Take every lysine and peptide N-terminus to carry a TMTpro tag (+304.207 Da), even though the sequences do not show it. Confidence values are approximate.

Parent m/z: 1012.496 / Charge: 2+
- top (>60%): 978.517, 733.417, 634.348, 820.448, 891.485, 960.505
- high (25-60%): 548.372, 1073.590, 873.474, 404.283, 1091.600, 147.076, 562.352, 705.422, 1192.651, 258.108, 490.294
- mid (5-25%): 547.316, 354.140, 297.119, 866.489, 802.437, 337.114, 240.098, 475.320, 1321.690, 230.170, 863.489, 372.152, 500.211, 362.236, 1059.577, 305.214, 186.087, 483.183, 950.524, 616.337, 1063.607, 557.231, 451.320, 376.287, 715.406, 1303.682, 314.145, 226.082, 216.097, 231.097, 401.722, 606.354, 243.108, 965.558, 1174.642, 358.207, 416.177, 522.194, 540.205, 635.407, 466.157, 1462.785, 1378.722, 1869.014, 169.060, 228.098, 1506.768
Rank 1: GQGSVSASITEGQQNEQ, probability 99%
Formula: C75[13C]7H135N23[15N]2O34; Calculated monoisotopic mass: 2022.9779 Da; Cleavages seen: 14 of 16; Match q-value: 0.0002; Source protein: Protein SEC13 homolog (Sec13, Q9D1M0); Position in protein: 306-322; Taxon: Mus musculus; Observed mass: 2022.977 Da
Ion assignments:
y1	147.076
b1	362.236
b2	490.294
b3	547.316
b4	634.348
b5	733.417
b6	820.448
b7	891.485
b8	978.517
b9	1091.600
b10	1192.651
b11	1321.690
b12	1378.722
b13	1506.768
y2-H2O	258.108
y3-H2O	372.152
y4-H2O	500.211
b4-H2O	616.337
b5-H2O	715.406
b6-H2O	802.437
b7-H2O	873.474
b8-H2O	960.505
b9-H2O	1073.590
b10-H2O	1174.642
b11-H2O	1303.682
a4	606.354
a5	705.422
a7	863.489
a8	950.524
a9	1063.607
int(QG)	186.087
int(TE)	231.097
int(QN)	243.108
int(GQQ)	314.145
int(TEGQ)	416.177
whole tag	305.214

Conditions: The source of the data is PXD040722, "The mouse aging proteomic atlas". Taxonomy: Mus musculus. The sample: strain: C57BL/6J; genotype: wild type; mixed in run: ages 6, 15, 24 and 30 months. Digestion of the proteins employed trypsin. The spectra were recorded on Orbitrap Fusion Lumos.